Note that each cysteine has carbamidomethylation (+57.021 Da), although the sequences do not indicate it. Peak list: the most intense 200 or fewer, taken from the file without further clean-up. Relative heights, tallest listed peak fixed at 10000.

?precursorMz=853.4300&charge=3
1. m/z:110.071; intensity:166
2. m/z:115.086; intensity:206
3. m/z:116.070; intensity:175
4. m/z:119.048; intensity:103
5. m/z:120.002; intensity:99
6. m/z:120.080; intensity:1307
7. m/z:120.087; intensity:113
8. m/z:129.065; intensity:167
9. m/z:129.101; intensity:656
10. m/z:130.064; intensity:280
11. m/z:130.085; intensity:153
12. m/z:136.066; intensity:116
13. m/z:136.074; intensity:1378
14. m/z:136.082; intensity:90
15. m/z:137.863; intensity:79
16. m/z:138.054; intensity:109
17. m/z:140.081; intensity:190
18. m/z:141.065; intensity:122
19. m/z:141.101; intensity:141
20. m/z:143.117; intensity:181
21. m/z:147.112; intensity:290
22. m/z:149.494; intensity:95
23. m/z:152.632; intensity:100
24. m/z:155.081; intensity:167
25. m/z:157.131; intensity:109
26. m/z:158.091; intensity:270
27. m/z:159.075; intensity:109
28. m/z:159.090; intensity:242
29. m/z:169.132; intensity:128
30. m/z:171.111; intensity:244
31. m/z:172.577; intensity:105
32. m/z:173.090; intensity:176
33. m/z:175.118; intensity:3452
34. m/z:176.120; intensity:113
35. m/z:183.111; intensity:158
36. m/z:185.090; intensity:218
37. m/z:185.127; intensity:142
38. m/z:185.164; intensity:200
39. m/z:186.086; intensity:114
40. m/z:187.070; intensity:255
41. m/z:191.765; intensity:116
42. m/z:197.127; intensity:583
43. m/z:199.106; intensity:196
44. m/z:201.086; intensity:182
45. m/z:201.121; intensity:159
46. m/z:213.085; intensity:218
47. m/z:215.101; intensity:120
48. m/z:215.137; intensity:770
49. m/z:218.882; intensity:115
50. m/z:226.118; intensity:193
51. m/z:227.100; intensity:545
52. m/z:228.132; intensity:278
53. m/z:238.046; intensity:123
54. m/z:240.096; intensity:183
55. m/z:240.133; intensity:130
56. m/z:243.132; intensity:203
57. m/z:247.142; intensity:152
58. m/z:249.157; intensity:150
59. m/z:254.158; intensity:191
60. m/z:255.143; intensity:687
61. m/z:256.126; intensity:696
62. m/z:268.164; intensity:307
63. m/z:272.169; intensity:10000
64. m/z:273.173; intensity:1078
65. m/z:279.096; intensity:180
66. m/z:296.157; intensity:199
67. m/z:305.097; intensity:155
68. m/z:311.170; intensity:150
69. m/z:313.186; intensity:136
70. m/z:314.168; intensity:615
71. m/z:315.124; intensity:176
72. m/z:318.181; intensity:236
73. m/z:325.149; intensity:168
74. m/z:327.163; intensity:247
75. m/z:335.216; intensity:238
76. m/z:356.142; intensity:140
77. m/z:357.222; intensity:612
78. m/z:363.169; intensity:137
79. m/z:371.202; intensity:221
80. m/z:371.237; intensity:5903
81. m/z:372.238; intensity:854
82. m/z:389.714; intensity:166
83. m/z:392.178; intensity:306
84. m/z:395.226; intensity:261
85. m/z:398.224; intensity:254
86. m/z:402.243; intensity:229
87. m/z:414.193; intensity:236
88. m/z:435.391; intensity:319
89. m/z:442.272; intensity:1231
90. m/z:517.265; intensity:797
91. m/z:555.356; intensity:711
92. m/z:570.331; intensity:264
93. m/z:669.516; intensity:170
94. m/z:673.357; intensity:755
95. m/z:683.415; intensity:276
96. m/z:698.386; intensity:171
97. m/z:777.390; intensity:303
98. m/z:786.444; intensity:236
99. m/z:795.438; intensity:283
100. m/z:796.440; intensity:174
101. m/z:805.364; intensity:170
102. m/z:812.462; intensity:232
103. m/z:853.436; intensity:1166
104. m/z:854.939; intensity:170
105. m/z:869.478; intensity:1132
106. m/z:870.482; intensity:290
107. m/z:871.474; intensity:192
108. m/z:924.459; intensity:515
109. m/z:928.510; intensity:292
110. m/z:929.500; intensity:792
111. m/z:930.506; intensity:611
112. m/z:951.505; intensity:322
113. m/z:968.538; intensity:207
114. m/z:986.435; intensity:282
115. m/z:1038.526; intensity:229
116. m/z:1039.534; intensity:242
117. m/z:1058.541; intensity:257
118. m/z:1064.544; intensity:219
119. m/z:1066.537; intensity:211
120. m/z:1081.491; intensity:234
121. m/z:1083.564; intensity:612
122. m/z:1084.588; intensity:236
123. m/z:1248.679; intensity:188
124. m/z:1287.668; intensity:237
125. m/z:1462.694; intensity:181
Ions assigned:
mz,ion
136.074,Imm-Y
143.117,int. AV-CO
157.131,int. IA-CO
158.091,y_1-NH3
159.075,int. EG-CO
169.132,int. VP-CO
171.111,int. AV
175.118,y_1
176.120,y_1 isotope
185.127,int. IA
186.086,int. GQ
187.070,int. EG
197.127,int. VP
215.101,int. DV
215.137,a_2
228.132,int. AVG
243.132,b_2
254.158,y_2-H2O
255.143,y_2-NH3
268.164,int. AVP
272.169,y_2
273.173,y_2 isotope
279.096,int. YD
296.157,b_3-H2O
313.186,int. QIA
314.168,b_3
315.124,int. EGQ
371.237,y_3
372.238,y_3 isotope
392.178,int. IYD
395.226,b_4-H2O
414.193,int. VGEQ
442.272,y_4
555.356,y_5
683.415,y_6
786.444,y_14++
795.438,y_7-NH3
796.440,y_7-NH3 isotope
812.462,y_7
869.478,y_8
870.482,y_8 isotope
968.538,y_9
986.435,b_10
1066.537,y_10-NH3
1083.564,y_10
Shortlist:
1. EIAVGDSEGQIVIYDVGEQIAVPR via the M+1 peak, 0.85
PTMs: none
Theoretical neutral mass: 2556.3071 Da
Taxon: Homo sapiens
Observed mass: 2557.268 Da (M+1 peak)

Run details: Organism of origin: Homo sapiens. Proteins were digested with trypsin. How were the ions fragmented? By HCD.